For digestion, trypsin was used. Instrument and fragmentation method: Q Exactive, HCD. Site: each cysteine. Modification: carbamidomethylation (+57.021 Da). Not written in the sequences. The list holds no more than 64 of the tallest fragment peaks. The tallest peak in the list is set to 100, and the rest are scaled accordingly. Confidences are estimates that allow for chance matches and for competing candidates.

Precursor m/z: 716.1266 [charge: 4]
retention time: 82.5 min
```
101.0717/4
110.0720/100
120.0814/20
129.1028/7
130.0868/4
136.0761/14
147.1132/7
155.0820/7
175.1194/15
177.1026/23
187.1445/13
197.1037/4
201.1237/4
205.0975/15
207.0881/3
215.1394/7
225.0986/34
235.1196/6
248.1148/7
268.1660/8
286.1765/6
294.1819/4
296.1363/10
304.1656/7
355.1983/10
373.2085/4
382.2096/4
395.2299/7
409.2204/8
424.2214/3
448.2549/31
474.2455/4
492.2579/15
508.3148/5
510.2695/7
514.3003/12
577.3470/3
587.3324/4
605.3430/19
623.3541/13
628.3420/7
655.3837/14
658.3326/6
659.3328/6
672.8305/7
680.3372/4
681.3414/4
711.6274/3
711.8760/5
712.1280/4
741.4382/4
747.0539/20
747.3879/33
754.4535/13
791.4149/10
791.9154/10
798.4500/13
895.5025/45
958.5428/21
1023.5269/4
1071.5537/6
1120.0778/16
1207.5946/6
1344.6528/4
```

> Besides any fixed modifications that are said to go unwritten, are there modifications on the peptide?
Modifications to report: none.

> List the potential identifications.
HSALTIPPTAGPHPFASFHPGLNPLER
P(correct): 99%

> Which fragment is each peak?
110.07: Imm-H, 895.50: y8+, 225.10: b2+, 747.39: y21+++ 13C, 448.25: y8++, 120.08: Imm-F, 747.05: y21+++, 605.34: b6-H2O+, 1120.08: y21++, 175.12: y1+, 492.26: b5-H2O+, 623.35: b6+, 798.45: y7+, 187.14: internal LT-CO, 514.30: y4+, 296.14: b3+, 791.92: y14++ 13C, 791.41: y14++, 268.17: internal PGL, 409.22: b4+, 304.17: y2+, 628.34: y5+, 155.08: internal GP, 215.14: internal LT, 510.27: b5+, 1071.55: y20++, 286.18: internal ALT, 235.12: internal PH, 711.88: p-NH3++++, 712.13: p-NH3++++ 13C, 197.10: a2+, 373.21: internal SALT, 1023.53: b20-H2O++, 382.21: internal PGLN, 711.63: p-H2O++++, 424.22: internal PPTAG, 207.09: b2-H2O+

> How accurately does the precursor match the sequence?
The mass error is 0.0 ppm, as the calculated m/z is 716.1266.